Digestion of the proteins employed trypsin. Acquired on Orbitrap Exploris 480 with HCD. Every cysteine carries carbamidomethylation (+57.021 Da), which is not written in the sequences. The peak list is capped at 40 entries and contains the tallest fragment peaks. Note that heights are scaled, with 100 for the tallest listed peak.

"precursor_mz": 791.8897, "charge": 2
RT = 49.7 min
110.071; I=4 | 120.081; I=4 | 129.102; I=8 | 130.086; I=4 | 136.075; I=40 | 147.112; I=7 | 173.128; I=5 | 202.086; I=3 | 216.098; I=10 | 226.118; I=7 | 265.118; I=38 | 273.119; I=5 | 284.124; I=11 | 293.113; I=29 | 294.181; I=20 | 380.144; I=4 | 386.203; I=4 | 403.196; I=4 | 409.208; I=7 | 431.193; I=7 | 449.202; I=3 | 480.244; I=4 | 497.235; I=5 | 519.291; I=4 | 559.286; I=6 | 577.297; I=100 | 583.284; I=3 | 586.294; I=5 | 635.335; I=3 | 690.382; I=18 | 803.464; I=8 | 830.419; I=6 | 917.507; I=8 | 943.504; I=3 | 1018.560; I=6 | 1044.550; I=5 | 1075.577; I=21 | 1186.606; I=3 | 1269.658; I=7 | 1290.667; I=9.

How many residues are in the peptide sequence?
The peptide has 14 residues.

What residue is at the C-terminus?
Lysine, i.e. K.

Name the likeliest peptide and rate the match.
1. YESQGTNLLPADFK	99%

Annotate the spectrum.
y5 577.297
immonium Y 136.075
a2 265.118
b2 293.113
y10 1075.577
y2 294.181
y6 690.382
internal PAD 284.124
internal SQ 216.098
y12 1290.667
y1-H2O 129.102
y7 803.464
y8 917.507
y3 409.208
y1 147.112
internal PADF 431.193
y9 1018.560
y5-H2O 559.286
internal SQG 273.119
immonium F 120.081
y4 480.244
y1-NH3 130.086
internal GTNL 386.203
b3 380.144
y11-NH3 1186.606